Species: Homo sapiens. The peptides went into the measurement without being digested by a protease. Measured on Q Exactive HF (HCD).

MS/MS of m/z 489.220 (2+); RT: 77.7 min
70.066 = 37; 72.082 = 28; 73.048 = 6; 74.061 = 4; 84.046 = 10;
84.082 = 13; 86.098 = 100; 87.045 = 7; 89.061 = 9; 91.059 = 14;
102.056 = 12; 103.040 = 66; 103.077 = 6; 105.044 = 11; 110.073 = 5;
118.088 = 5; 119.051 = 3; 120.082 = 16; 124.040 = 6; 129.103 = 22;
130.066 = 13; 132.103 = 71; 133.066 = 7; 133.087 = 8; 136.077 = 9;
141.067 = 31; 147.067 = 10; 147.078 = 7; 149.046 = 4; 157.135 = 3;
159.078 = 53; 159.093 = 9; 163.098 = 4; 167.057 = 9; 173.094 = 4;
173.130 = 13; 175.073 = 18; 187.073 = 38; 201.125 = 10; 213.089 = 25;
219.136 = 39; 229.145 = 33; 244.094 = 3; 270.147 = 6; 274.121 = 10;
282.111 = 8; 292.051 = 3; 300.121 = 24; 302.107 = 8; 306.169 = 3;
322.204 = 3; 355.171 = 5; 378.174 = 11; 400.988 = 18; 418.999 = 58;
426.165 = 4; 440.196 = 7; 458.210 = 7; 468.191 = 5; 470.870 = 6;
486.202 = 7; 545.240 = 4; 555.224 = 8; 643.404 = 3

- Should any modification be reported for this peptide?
  No, nothing to report.

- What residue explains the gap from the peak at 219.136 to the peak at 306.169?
  The gap is 87.033, which matches serine (S), residue mass 87.032.

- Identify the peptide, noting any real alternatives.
  GEPDSWSSL
How sure: 0.99

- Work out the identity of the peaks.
  132.10 = y1 +L, 219.14 = y2 +S, 306.17 = y3 +S, 187.07 = b2 +GE, 201.13 = y2-H2O, 159.08 = a2, 282.11 = internal PDS-H2O, 300.12 = internal PDS, 486.20 = internal PDSW, 70.07 = P immonium, 84.05 = E-H2O immonium, 86.10 = L/I immonium, 102.06 = E immonium, 159.09 = W immonium